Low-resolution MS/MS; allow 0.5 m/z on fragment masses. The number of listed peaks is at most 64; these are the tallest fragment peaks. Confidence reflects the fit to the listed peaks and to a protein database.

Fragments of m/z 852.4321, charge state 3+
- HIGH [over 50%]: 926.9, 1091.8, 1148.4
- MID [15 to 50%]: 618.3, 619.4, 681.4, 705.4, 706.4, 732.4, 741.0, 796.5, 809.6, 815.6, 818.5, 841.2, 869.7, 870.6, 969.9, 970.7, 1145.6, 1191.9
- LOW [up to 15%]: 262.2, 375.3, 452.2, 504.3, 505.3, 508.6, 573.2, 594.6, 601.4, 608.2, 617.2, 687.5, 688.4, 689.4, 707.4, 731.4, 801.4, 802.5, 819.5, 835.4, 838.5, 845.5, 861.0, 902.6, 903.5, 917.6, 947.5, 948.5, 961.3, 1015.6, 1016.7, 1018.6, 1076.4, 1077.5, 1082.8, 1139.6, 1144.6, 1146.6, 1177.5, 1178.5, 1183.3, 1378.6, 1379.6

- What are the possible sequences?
  [+229.1629]-LC[+57.0215]QTLGLESFTEELSNELSR
Estimated probability: 99%

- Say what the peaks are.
  705.4 is y6 | 618.3 is y5 | 969.9 is b15++ | 869.7 is b13++ | 818.5 is y7 | 732.4 is b4 | 504.3 is y4 | 1144.6 is b8 | 262.2 is y2 | 1015.6 is b7 | 375.3 is y3 | 947.5 is y8 | 902.6 is b6 | 845.5 is b5 | 731.4 is b11-H2O++ | 601.4 is y5-NH3 | 1378.6 is b10 | 1177.5 is y10 | 505.3 is y4 isotope | 1076.4 is y9 | 801.4 is y7-NH3 | 687.5 is y6-H2O